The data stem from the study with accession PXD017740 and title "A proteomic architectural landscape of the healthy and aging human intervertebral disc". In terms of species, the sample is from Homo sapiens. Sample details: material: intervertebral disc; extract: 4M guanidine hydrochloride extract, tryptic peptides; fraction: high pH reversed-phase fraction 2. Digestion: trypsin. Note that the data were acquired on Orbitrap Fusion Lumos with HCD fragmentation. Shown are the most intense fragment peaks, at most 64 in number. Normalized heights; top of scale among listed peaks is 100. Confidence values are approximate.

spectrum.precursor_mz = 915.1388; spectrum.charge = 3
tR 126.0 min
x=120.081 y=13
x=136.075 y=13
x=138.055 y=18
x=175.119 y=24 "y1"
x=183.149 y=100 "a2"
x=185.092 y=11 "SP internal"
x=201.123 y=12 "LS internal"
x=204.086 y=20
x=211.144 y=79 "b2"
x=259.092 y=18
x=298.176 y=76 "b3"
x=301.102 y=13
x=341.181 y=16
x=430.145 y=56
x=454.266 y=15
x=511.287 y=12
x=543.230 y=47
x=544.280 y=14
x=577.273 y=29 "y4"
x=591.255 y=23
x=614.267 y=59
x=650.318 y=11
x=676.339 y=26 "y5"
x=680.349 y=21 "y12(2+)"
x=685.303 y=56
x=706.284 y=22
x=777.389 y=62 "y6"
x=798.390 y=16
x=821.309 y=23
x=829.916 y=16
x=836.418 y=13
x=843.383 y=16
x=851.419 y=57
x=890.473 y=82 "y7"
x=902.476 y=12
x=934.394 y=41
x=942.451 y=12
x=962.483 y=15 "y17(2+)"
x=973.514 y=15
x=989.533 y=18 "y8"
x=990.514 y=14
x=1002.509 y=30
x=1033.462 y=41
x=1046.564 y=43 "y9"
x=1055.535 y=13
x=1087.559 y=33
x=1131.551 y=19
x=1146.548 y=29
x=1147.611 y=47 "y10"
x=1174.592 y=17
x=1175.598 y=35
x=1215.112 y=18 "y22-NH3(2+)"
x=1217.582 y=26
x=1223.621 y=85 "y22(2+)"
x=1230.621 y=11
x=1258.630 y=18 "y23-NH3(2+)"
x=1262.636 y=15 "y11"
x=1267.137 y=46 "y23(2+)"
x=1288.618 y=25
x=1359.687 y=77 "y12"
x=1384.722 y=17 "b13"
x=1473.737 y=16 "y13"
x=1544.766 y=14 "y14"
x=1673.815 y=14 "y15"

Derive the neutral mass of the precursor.
Computed: 2742.395 Da. Method: (m/z − 1.00728) × 3.

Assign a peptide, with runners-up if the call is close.
PLSPPTNLHLEANPDTGVLTVSWER (confidence 99%)

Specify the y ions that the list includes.
y1, y4, y5, y6, y7, y8, y9, y10, y11, y12, y13, y14, y15, y17, y22 and y23.